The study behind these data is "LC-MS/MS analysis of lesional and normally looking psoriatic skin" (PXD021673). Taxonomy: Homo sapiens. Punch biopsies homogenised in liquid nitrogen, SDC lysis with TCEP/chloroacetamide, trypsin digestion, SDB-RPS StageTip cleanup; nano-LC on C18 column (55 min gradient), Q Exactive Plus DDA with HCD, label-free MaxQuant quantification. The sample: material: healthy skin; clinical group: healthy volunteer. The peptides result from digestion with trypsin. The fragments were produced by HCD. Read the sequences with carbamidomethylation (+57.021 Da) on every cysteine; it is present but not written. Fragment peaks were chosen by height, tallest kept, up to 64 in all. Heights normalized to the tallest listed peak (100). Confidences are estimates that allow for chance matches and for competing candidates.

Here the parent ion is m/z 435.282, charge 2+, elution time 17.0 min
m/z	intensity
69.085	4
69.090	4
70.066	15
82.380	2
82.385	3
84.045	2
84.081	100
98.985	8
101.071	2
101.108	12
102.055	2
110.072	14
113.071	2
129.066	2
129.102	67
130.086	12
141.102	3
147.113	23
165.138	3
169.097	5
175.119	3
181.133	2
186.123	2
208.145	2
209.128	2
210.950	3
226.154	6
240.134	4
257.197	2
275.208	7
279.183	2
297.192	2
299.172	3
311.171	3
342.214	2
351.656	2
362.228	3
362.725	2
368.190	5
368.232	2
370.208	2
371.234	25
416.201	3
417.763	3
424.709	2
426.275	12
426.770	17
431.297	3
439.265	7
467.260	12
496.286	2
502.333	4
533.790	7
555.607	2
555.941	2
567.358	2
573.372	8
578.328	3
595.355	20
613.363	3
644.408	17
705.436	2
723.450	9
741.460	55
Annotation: {"imm K-NH3": 84.081, "y1-H2O": 129.102, "y8": 741.460, "y8²⁺": 371.234, "y1": 147.113, "b7": 595.355, "p-NH3²⁺": 426.770, "y7": 644.408, "imm P": 70.066, "int. PAAAGV": 467.260, "y1-NH3": 130.086, "p-H2O²⁺": 426.275, "a1": 101.108, "b8": 723.450, "y6": 573.372, "b5": 439.265, "y2": 275.208, "b2": 226.154, "int. PA": 169.097, "int. PAAAG": 368.190, "y5": 502.333, "b6-NH3²⁺": 240.134, "int. PAAA": 311.171, "y4": 431.297, "b8²⁺": 362.228, "int. AAGV": 299.172, "int. PA-CO": 141.102, "b7-NH3": 578.328, "b2-NH3": 209.128, "b3-H2O": 279.183, "a7": 567.358, "b6": 496.286, "b2-H2O": 208.145, "int. AG-CO": 101.071, "y2-H2O": 257.197, "int. AG": 129.066, "b4": 368.232, "b3": 297.192, "y8-NH3²⁺": 362.725, "b8-H2O": 705.436}
Call: KPAAAGVKK (99%)
Modified residues: none | Theoretical neutral mass: 868.5494 Da | Share of listed intensity explained: 86% | From protein: Histone H1.5 (H1-5, P16401) | Stretches of unproven order: none